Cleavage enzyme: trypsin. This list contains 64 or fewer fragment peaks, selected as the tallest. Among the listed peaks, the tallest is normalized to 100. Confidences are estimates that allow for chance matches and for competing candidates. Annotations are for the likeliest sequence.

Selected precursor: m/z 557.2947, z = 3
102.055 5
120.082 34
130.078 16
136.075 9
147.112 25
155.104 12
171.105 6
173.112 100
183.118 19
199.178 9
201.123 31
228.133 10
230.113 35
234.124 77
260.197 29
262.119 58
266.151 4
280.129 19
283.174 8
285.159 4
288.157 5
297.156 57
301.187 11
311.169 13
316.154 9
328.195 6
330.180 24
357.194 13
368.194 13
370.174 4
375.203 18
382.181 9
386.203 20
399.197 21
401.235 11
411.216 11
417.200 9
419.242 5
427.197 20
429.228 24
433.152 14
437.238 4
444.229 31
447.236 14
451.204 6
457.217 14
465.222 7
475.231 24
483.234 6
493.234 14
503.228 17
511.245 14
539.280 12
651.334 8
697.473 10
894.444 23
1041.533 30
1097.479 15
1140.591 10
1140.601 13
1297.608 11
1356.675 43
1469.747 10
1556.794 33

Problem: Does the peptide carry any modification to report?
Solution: Negative.

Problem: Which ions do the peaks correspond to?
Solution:
y1 147.112
y2 260.197
y5 651.334
y7 894.444
y8 1041.533
y9 1140.591
y11 1356.675
y12 1469.747
y13 1556.794
b2 201.123
b4 401.235
internal SIS 288.157
internal SISE 417.200
imm. E 102.055
imm. F 120.082

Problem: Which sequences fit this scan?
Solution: ISISEVFDKFEDIK
ID confidence: 99%

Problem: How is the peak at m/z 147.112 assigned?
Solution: The peak at m/z 147.112 belongs to y1, i.e. the last residue (K), charge 1+.

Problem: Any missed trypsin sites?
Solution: The missed-cleavage count is 1, with no cut after K9.

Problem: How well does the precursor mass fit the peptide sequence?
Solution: The calculated m/z comes out at 557.2943, for an error of +0.7 ppm.